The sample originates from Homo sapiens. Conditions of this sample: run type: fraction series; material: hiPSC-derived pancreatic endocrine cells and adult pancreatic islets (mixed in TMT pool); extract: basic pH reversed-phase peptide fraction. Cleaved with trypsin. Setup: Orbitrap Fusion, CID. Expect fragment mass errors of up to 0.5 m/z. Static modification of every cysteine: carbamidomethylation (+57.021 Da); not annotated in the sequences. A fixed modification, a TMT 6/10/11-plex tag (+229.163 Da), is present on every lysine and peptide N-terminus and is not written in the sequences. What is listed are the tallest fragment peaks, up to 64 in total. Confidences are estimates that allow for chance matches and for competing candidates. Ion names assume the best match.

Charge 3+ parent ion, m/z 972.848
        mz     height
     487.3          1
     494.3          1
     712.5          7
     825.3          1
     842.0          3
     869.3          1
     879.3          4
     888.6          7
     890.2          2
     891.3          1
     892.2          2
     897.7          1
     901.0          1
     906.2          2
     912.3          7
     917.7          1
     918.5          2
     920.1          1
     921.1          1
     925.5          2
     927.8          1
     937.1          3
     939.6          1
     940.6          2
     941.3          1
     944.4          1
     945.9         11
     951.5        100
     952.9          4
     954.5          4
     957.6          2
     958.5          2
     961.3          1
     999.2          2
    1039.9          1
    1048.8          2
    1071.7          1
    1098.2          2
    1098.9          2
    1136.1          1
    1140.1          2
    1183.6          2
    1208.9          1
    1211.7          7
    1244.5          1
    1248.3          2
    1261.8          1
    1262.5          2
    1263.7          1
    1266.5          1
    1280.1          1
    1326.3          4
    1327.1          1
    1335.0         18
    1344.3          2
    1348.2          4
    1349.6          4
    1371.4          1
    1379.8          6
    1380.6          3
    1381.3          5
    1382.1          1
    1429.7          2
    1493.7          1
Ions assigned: 712.5 -> y8++ | 842.0 -> y11++ +GSD | 1098.9 -> y16++
Putative IDs: {"QESM[+15.9949]PFAVVGSDKEYQVNGK": "probable, 90%"}
Chemical formula: C120[13C]12H209N28[15N]3O40S | Monoisotopic mass: 2915.5307 Da | Matched intensity: 4% | Backbone bonds with an ion: 3 of 19 | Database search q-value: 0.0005 | Protein match: Neuronal-specific septin-3 (SEPTIN3, Q9UH03) | Residues: 256-275 | Residues the ladder does not order: Q1-M4, P5-V9, G10-D12, K13-K20